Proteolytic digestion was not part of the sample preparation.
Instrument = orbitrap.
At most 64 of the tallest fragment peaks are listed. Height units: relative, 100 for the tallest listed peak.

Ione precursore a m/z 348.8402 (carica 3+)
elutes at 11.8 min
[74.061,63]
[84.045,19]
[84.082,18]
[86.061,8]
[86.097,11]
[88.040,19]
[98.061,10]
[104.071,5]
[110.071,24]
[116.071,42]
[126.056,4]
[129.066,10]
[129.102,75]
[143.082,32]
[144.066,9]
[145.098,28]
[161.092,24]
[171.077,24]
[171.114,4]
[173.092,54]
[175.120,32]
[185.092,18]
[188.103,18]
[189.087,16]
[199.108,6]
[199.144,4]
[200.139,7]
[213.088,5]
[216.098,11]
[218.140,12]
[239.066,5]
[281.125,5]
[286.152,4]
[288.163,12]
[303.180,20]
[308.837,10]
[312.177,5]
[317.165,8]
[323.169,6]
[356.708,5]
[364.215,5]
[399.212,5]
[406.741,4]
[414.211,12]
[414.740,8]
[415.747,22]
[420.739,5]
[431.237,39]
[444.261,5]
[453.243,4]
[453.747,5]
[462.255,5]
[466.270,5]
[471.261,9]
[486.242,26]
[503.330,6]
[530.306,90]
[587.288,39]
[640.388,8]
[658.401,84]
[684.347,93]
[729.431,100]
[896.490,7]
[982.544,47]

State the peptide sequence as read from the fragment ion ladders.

The 3+ precursor at m/z 348.8402 corresponds to a neutral mass of 1043.499 Da.

Reading from the C-terminal end, the y series starts at water plus a proton (19.018):
y1 175.120: +156.102 = R
y2 312.177: +137.057 = H
y3 399.212: +87.035 = S
y4 486.242: +87.030 = S
y5 587.288: +101.046 = T
y6 684.347: +97.059 = P
Gap between the last y ion and the whole peptide (MH+): 360.16 = an unresolved gap

Sequence with mass gaps: [360.16]PTSSHR.

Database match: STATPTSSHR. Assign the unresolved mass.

STAT weighs 360.164, for the gap of 360.16.
The whole peptide comes to 1043.500 Da, against 1043.499 measured.

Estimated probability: 99%
Assigned peaks: 175.12 [y1]; 312.18 [y2]; 399.21 [y3]; 486.24 [y4]; 587.29 [y5]; 684.35 [y6]; 189.09 [b2]; 171.08 [b2-H2O]; 161.09 [a2]; 74.06 [imm T]; 110.07 [imm H]